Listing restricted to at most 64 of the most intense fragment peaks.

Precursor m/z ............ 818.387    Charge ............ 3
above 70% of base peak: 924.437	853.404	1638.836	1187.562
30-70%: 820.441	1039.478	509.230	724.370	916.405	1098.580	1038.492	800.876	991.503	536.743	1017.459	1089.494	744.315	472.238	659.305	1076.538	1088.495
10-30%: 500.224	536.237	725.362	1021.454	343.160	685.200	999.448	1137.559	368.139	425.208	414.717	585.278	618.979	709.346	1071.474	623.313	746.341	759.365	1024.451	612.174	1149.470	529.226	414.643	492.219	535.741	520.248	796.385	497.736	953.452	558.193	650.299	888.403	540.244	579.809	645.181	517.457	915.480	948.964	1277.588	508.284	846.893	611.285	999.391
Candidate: TAEQGAGETATAVEVNAETDFVSR, probability 0.99
PTMs: none
Elemental formula: C101H161N29O42
Calculated monoisotopic mass: 2452.1354 Da
Share of listed intensity explained: 41%
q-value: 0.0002
Protein: Elongation factor Ts (tsf, B8GWS2)
Species: Caulobacter vibrioides
Observed mass: 2452.139 Da
Specificity: one end was not made by the enzyme
Stretches of unproven order: T1-E3, Q4-E8, T9-A10, F21-R24
Identified fragments: 508.284 -> y(4); 623.313 -> y(5); 724.370 -> y(6); 853.404 -> y(7); 924.437 -> y(8); 1038.492 -> y(9); 1137.559 -> y(10); 1076.538 -> y(21)++; 744.315 -> b(8); 916.405 -> b(10); 1017.459 -> b(11); 1088.495 -> b(12); 1187.562 -> b(13); 1021.454 -> y(9)-NH3; 796.385 -> y(15)-NH3++; 846.893 -> y(16)-NH3++; 540.244 -> b(6)-H2O; 999.448 -> b(11)-H2O; 1071.474 -> b(12)-NH3; 343.160 -> EVN internal; 1089.494 -> b(12) isotope

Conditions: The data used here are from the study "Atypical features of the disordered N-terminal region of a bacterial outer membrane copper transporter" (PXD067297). The material is from Caulobacter vibrioides NA1000. Experimental condition: strain: NA1000; medium: PYE. Digestion enzyme: trypsin. Instrument | timsTOF Pro.